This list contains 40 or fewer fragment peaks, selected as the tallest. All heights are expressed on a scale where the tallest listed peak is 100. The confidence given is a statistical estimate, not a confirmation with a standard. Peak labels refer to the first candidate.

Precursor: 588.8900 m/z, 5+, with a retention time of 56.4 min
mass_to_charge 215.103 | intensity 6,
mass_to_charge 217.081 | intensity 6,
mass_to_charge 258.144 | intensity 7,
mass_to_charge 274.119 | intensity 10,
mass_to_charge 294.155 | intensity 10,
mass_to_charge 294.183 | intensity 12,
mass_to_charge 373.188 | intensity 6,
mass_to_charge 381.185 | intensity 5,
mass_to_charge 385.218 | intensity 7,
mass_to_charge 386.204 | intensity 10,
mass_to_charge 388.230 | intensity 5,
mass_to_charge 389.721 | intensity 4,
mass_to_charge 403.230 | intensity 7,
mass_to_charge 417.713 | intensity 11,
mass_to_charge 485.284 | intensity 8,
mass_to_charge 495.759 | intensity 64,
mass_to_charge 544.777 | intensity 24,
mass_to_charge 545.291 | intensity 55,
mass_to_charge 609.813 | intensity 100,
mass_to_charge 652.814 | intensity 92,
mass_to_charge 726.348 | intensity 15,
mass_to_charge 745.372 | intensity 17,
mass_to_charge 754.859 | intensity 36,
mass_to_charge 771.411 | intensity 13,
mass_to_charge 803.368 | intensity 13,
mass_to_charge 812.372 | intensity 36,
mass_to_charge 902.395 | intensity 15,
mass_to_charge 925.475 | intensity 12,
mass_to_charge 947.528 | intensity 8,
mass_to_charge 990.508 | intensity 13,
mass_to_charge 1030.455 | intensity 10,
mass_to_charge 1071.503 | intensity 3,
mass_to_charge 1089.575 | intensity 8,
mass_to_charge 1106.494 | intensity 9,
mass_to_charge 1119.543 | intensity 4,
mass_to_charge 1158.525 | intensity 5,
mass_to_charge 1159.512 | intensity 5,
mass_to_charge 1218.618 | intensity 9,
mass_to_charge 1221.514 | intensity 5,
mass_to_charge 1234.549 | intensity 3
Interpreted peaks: 403.230 y3, 544.777 y8(2+), 652.814 y10(2+), 726.348 y11(2+), 754.859 y12(2+), 812.372 y13(2+), 294.155 b3, 381.185 b4, 389.721 b7(2+), 990.508 b9, 495.759 b9(2+), 1089.575 b10, 545.291 b10(2+), 1218.618 b11, 609.813 b11(2+), 745.372 b14(2+), 258.144 y2-17, 385.218 y3-18, 386.204 y3-17, 803.368 y13-18(2+), 215.103 DV internal, 217.081 SE internal, 485.284 SIRQ internal
ID: VGHSIRQPDVEVDGFSELRWDDQQK (confidence 0.95)
PTMs: none; Error: -0.9 ppm; Cleavages seen: 12 of 24; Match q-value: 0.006; Taxon: Mus musculus; Order not shown by the fragments: V1-H3, I5-Q7, P8-D9, S16-E17, L18-D22, Q23-K25

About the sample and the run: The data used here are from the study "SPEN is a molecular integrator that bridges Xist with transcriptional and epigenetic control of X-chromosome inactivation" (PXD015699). Sample species: Mus musculus. Recorded for this sample: material: nuclear extract; extract: GFP-trap immunoprecipitate. Peptides were generated by digestion with trypsin. Note that the data were acquired on Q Exactive HF-X with HCD fragmentation.